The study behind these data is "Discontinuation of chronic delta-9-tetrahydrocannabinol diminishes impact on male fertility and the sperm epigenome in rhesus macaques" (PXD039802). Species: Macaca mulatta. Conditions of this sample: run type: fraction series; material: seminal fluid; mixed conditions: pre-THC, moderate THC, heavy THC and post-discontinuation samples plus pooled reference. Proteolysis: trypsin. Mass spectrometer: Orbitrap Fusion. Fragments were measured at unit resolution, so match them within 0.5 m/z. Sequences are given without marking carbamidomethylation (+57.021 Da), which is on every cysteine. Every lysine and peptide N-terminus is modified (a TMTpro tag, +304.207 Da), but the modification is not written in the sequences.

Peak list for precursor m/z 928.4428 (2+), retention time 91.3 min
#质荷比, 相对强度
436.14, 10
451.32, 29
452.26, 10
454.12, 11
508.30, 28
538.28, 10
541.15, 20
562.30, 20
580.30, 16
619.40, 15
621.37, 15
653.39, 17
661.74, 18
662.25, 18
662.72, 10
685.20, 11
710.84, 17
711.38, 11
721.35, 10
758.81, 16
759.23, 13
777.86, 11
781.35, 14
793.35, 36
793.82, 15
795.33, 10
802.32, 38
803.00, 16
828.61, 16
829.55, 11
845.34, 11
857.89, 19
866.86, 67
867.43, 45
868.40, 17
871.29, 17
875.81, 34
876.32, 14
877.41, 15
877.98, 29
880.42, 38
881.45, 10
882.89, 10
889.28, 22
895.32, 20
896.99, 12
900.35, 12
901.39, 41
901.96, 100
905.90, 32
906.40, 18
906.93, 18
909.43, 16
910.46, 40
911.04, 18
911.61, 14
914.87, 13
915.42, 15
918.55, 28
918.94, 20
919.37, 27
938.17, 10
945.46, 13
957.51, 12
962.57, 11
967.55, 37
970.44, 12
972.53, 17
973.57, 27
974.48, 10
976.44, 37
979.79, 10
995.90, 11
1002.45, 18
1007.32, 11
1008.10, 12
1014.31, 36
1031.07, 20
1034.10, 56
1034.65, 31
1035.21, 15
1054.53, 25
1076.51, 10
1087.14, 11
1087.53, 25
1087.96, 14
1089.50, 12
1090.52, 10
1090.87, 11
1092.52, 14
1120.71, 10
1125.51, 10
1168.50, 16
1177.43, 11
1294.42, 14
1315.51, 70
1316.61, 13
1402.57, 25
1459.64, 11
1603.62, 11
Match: GSLGGGFSSGGFSGGSFS, near certain, 99%
Mods: only the fixed ones
Precursor error: +0.1 ppm
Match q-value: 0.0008
Order not shown by the fragments: G1-L3, G5-F7, G15-S16, F17-S18
Explained peaks:
y5 454.12
y6 541.15
b3 562.30
b4 619.40
y9 802.32
b7 880.42
b7 isotope 881.45
y10 889.28
b8 967.55
y11 976.44
b9 1054.53
b11 1168.50
y15 1294.42
b12 1315.51
b12 isotope 1316.61
b13 1402.57
b14 1459.64
b16 1603.62